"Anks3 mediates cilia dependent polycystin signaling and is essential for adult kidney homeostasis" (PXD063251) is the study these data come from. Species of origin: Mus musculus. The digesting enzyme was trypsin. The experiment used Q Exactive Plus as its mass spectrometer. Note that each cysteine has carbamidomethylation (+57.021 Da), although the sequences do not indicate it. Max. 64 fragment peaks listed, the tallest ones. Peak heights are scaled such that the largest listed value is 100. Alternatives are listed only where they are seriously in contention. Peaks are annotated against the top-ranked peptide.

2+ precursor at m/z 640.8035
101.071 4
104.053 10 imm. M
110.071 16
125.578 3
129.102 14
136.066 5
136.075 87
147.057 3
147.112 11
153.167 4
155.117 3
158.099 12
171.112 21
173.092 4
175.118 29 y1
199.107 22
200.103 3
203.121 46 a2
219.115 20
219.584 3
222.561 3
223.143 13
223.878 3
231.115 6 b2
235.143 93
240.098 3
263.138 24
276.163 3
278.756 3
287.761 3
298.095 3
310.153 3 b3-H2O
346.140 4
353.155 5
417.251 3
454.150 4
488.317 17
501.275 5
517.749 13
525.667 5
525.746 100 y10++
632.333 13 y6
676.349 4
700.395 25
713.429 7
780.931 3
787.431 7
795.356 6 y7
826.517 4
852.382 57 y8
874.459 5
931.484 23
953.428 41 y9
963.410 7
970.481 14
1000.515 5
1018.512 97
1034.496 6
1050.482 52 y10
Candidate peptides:
1. MVPTGM(+31.99)GASLER, 0.90
Chemical formula: C51H89N15O19S2
Monoisotopic mass: 1279.5901 Da
Precursor error: +1.9 ppm
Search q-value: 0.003
Protein match: Heterogeneous nuclear ribonucleoprotein M (Hnrnpm, Q9D0E1)
Position in protein: 531-542
Organism: Mus musculus
Measured neutral mass: 1279.592 Da
Order not shown by the fragments: M1-V2, G7-E11